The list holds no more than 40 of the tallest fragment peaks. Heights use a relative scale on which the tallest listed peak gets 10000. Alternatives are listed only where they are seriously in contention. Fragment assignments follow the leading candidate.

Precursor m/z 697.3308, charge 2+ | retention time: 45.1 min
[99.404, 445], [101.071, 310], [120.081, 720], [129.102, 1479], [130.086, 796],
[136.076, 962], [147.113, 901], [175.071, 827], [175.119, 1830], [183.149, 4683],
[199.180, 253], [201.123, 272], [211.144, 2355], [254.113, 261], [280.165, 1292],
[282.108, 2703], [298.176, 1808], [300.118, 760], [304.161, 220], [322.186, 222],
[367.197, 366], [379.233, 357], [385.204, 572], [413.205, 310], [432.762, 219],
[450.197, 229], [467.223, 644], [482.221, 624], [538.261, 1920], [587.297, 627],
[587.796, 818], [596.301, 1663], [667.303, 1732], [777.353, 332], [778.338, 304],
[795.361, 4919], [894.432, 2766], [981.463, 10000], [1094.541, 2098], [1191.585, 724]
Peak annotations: y(1) +R 175.119; y(2) +E 304.161; y(3) +Y 467.223; y(4) +A 538.261; y(5) +E 667.303; y(6) +Q 795.361; y(7) +V 894.432; y(8) +S 981.463; y(9) +L 1094.541; y(10) +P 1191.585; y(10)++ 596.301; b(3) +DSP 300.118; b(4) +L 413.205; y(3)-NH3 450.197; y(6)-H2O 777.353; y(6)-NH3 778.338; y(10)-H2O++ 587.297; y(10)-NH3++ 587.796; b(3)-H2O 282.108; b(5)-H2O 482.221; a(2) 175.071; int. PL-CO 183.149; int. LS 201.123; int. PL 211.144; int. SPL-H2O 280.165; int. SPL 298.176; Imm-Q 101.071; Imm-Y 136.076
Leading candidate: DSPLSVQEAYER
Assignment confidence: 99%
Modifications: none; Chemical formula: C59H92N16O23; Monoisotopic mass: 1392.6521 Da; Precursor error: -3.6 ppm; Share of listed intensity explained: 88%; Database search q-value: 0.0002; Residues whose order the peaks leave open: D1-S2

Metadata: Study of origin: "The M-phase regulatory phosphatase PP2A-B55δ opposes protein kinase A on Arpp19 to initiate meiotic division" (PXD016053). Species: Xenopus laevis. Protease: trypsin. Instrument for these spectra: Q Exactive Plus.